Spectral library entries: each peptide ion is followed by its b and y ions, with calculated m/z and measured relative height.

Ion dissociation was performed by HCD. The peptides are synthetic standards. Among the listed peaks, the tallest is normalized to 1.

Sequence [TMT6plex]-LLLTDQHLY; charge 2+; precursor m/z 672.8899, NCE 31
182.08;0.010 (y1)
295.17;0.040 (y2)
343.25;0.070 (b1)
432.22;0.080 (y3)
456.34;0.070 (b2)
525.81;0.980 (b7²⁺)
560.28;0.040 (y4)
569.42;0.120 (b3)
582.35;0.320 (b8²⁺)
670.47;0.090 (b4)
776.36;0.010 (y6)
785.50;0.480 (b5)
913.56;1.000 (b6)
1002.53;0.010 (y8)
1050.61;0.060 (b7)

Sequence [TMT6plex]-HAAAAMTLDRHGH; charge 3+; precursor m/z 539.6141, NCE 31
156.08;1.000 (y1)
213.10;0.270 (y2)
219.64;0.100 (b2²⁺)
253.63;0.250 (y4²⁺)
255.16;0.260 (b3²⁺)
290.67;0.600 (b4²⁺)
326.19;0.610 (b5²⁺)
350.16;0.120 (y3)
367.23;0.130 (b1)
367.69;0.080 (y6²⁺)
391.71;0.080 (b6²⁺)
418.21;0.140 (y7²⁺)
438.27;0.110 (b2)
442.24;0.140 (b7²⁺)
483.73;0.150 (y8²⁺)
506.26;0.160 (y4)
509.30;0.110 (b3)
519.25;0.180 (y9²⁺)
580.34;0.290 (b4)
621.29;0.290 (y5)
634.34;0.130 (b10²⁺)
651.38;0.580 (b5)
702.87;0.180 (b11²⁺)
731.38;0.790 (b12²⁺)
734.37;0.320 (y6)
782.42;0.130 (b6)
835.42;0.570 (y7)
966.46;0.180 (y8)
1111.58;0.120 (b9)

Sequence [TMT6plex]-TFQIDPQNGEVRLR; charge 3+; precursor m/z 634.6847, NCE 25
175.12;0.020 (y1)
272.19;0.020 (y4²⁺)
534.80;1.000 (y9²⁺)
606.34;0.020 (b3)
719.43;0.010 (b4)
834.46;0.550 (b5)
843.48;0.010 (y7)
864.47;0.020 (b13²⁺)

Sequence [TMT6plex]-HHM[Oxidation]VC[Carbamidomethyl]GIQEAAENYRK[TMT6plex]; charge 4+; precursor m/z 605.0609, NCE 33
252.65;0.230 (b2²⁺)
326.17;0.230 (b3²⁺)
348.22;0.010 (y3²⁺)
367.23;0.220 (b1)
375.70;0.050 (b4²⁺)
376.28;0.110 (y1)
405.25;0.050 (y4²⁺)
455.71;0.020 (b5²⁺)
469.77;0.020 (y5²⁺)
484.23;0.050 (b6²⁺)
504.29;0.160 (b2)
505.29;0.070 (y6²⁺)
540.80;0.110 (y7²⁺)
605.32;1.000 (y8²⁺)
651.32;0.040 (b3)
669.35;0.200 (y9²⁺)
725.90;0.040 (y10²⁺)
750.39;0.020 (b4)
754.41;0.150 (y11²⁺)
809.48;0.010 (y4)
834.42;0.130 (y12²⁺)
883.96;0.040 (y13²⁺)
938.53;0.010 (y5)
1009.56;0.020 (y6)
1080.60;0.030 (y7)
1209.64;0.020 (y8)
1337.70;0.020 (y9)

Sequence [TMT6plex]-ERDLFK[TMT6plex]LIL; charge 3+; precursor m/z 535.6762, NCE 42
132.10;0.186 (y1)
245.19;0.203 (y2)
258.16;0.237 (b2²⁺)
315.67;1.000 (b3²⁺)
359.21;0.102 (b1)
372.22;0.085 (b4²⁺)
445.75;0.237 (b5²⁺)
515.31;0.068 (b2)
623.91;0.136 (y8²⁺)
624.38;0.576 (b6²⁺)
630.34;0.186 (b3)
680.92;0.271 (b7²⁺)
862.60;0.085 (y5)
890.49;0.254 (b5)
975.68;0.102 (y6)

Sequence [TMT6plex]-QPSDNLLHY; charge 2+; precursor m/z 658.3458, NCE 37
182.08;0.080 (y1)
319.14;0.490 (y2)
358.23;0.500 (b1)
432.22;0.030 (y3)
455.28;0.010 (b2)
542.31;0.060 (b3)
545.31;0.010 (y4)
567.81;0.020 (b8²⁺)
657.34;0.450 (b4)
659.35;0.010 (y5)
771.38;1.000 (b5)
884.47;0.770 (b6)
958.46;0.040 (y8)
997.55;0.340 (b7)

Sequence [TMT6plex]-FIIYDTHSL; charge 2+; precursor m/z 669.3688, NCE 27
110.07;0.630 (imm. H)
219.13;0.060 (y2)
356.19;0.250 (y3)
377.24;0.060 (b1)
457.24;0.370 (y4)
490.32;0.060 (b2)
560.31;0.800 (b7²⁺)
572.27;0.030 (y5)
603.41;0.110 (b3)
603.82;1.000 (b8²⁺)
735.33;0.020 (y6)
766.47;0.040 (b4)
848.41;0.010 (y7)
881.50;0.380 (b5)
961.50;0.010 (y8)
982.54;0.310 (b6)
1119.60;0.010 (b7)

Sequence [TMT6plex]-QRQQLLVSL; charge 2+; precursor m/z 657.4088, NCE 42
132.10;0.113 (y1)
219.13;0.282 (y2)
318.20;0.014 (y3)
358.23;0.056 (b1)
385.73;0.676 (b4²⁺)
442.27;1.000 (b5²⁺)
498.81;0.930 (b6²⁺)
514.33;0.085 (b2)
548.35;0.225 (b7²⁺)
591.86;0.085 (b8²⁺)
642.39;0.070 (b3)
770.45;0.113 (b4)
883.53;0.197 (b5)
956.59;0.014 (y8)
996.62;0.155 (b6)
1095.68;0.028 (b7)

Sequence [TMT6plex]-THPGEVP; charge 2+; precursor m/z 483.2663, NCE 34
116.07;0.150 (y1)
215.14;0.040 (y2)
311.68;0.150 (b4²⁺)
331.22;0.050 (b1)
376.20;1.000 (b5²⁺)
425.73;0.180 (b6²⁺)
468.28;0.450 (b2)
498.26;0.010 (y5)
622.35;0.020 (b4)
751.39;0.150 (b5)
850.46;0.040 (b6)

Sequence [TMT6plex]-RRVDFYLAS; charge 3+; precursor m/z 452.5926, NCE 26
106.05;0.200 (y1)
177.09;0.110 (y2)
378.74;0.200 (b4²⁺)
452.27;0.240 (b5²⁺)
533.80;0.740 (b6²⁺)
590.35;1.000 (b7²⁺)
625.86;0.600 (b8²⁺)

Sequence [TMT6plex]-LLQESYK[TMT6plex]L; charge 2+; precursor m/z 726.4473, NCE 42
343.25;1.000 (b1)
456.34;0.530 (b2)
489.36;0.360 (y2)
584.40;0.460 (b3)
652.42;0.210 (y3)
713.44;0.390 (b4)
739.46;0.320 (y4)
800.47;0.320 (b5)
868.50;0.190 (y5)
963.53;0.100 (b6)
996.56;0.240 (y6)
1109.64;0.260 (y7)